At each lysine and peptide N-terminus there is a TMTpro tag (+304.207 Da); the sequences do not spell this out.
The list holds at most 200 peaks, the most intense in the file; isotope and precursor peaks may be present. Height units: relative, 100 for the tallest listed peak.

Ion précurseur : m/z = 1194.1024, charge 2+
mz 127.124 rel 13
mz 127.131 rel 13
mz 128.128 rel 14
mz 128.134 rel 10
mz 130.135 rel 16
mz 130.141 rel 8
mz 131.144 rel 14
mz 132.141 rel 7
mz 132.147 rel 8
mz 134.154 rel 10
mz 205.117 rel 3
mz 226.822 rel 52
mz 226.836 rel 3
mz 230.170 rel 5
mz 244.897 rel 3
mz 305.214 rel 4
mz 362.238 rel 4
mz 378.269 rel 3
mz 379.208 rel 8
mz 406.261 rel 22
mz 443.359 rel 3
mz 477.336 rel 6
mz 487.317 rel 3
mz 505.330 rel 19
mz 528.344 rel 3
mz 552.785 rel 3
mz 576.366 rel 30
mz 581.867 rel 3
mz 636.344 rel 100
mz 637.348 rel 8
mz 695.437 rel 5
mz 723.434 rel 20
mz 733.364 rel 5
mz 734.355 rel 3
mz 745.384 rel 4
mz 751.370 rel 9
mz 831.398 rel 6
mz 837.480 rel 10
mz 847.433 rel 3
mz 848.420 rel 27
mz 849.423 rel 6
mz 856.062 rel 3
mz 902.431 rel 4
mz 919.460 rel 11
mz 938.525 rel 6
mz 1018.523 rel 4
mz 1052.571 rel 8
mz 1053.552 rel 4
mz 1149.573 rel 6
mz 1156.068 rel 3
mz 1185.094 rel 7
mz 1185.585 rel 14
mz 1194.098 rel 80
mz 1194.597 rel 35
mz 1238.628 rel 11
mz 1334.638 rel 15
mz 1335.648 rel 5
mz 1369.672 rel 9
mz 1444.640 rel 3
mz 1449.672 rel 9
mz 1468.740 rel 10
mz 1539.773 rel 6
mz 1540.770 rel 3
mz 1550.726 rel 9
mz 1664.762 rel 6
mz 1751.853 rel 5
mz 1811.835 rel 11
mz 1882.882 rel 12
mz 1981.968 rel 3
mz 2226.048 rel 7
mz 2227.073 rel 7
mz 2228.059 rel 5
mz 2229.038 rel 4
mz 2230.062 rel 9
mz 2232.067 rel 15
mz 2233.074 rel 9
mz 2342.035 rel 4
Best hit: TVAFNTNGEMVAPN(+0.98)GSIGFR
Conf.: 99%
Could also be: none found
Modifications: deamidation on N14; Formula: C98[13C]7H164N26[15N]2O33S; Precursor mass error: -0.4 ppm; Matched intensity: 78%; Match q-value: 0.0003; Measured neutral mass: 2386.190 Da
Fragment annotation:
* 379.21 = y3
* 636.34 = y6
* 751.37 = y7
* 848.42 = y8
* 919.46 = y9
* 1018.52 = y10
* 1149.57 = y11
* 1449.67 = y14
* 1550.73 = y15
* 1664.76 = y16
* 1811.84 = y17
* 1882.88 = y18
* 406.26 = b1
* 505.33 = b2
* 576.37 = b3
* 723.43 = b4
* 837.48 = b5
* 938.53 = b6
* 1052.57 = b7
* 1238.63 = b9
* 1369.67 = b10
* 1468.74 = b11
* 1539.77 = b12
* 1751.85 = b14
* 733.36 = y7-H2O
* 831.40 = y8-NH3
* 902.43 = y9-NH3
* 487.32 = b2-H2O
* 378.27 = a1
* 477.34 = a2
* 695.44 = a4
* 1185.09 = p-H2O^2+
* 1185.59 = p-NH3^2+
* 1194.10 = p^2+
* 305.21 = whole tag
* 127.12 = reporter
* 127.13 = reporter
* 128.13 = reporter
* 128.13 = reporter
* 130.14 = reporter
* 130.14 = reporter
* 131.14 = reporter
* 132.14 = reporter
* 132.15 = reporter
* 134.15 = reporter
* 637.35 = y6 isotope
* 849.42 = y8 isotope
* 1194.60 = p^2+ isotope
* 1540.77 = b12 isotope

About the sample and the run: The protein sample was treated with trypsin for digestion. Note that the instrument was Orbitrap Fusion Lumos.